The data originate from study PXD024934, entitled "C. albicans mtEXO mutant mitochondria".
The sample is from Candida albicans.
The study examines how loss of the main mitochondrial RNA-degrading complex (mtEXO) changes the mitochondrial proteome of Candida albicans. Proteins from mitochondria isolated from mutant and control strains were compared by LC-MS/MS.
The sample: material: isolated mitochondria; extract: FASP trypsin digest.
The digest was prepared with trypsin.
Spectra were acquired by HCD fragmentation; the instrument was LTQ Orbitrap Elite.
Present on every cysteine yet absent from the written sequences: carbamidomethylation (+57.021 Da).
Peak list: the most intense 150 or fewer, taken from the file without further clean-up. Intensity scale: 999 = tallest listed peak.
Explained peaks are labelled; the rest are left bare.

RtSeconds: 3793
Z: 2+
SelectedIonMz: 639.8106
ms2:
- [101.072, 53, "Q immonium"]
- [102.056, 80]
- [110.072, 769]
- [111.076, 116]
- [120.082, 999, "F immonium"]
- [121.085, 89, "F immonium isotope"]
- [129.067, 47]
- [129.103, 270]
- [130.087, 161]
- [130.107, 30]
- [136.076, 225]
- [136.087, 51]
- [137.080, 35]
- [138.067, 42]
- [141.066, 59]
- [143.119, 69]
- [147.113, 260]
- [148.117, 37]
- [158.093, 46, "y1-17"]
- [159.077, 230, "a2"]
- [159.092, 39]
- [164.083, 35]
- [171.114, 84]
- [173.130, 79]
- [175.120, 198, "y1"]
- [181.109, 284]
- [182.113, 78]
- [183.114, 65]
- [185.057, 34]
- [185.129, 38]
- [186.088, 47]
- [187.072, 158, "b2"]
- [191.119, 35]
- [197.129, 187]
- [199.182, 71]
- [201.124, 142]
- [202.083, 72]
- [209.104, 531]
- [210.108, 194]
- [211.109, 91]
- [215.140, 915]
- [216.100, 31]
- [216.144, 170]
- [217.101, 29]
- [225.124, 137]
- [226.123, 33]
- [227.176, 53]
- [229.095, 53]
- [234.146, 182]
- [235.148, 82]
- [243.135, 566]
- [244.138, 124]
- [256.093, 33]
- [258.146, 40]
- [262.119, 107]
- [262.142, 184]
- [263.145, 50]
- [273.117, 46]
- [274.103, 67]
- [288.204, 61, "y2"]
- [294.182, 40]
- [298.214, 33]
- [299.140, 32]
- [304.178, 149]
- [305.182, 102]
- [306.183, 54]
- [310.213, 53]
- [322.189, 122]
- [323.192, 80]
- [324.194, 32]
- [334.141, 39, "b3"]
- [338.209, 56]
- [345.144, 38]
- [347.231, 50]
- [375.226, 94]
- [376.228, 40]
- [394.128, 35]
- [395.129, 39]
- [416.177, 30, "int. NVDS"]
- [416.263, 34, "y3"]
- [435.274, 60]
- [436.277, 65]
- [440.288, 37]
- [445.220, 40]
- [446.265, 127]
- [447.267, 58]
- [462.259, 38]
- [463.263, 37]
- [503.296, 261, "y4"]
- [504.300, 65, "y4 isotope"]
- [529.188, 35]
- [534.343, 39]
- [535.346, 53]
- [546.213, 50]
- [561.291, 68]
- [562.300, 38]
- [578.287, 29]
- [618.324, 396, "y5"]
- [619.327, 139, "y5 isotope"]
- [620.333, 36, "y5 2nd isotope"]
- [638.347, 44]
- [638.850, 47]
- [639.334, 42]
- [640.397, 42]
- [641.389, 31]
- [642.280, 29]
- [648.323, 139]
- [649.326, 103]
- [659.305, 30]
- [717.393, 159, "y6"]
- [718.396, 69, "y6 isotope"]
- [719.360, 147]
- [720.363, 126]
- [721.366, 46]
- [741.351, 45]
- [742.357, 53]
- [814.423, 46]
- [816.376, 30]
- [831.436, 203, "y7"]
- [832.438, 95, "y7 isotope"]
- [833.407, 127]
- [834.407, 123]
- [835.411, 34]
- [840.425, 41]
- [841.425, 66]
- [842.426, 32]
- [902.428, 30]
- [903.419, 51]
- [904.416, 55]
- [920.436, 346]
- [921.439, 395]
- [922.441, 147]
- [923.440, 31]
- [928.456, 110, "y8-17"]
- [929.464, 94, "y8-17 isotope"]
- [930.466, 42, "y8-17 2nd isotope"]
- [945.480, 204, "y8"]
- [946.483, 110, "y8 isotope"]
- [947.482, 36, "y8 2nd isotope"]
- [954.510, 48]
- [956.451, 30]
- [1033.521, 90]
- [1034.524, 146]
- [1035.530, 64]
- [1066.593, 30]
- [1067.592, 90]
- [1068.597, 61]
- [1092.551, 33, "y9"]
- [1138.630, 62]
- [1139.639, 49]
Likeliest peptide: DAFNNVDSQIR, probability 0.99
Mods: none
Formula: C53H83N17O20
Mass error: +5.2 ppm
Bonds covered: 9 of 10
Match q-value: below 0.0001
Protein match: Meiotic sister chromatid recombination protein 1 (CAALFM_CR09140CA, A0A1D8PTW2)
Organism: Candida albicans
Neutral mass: 1277.607 Da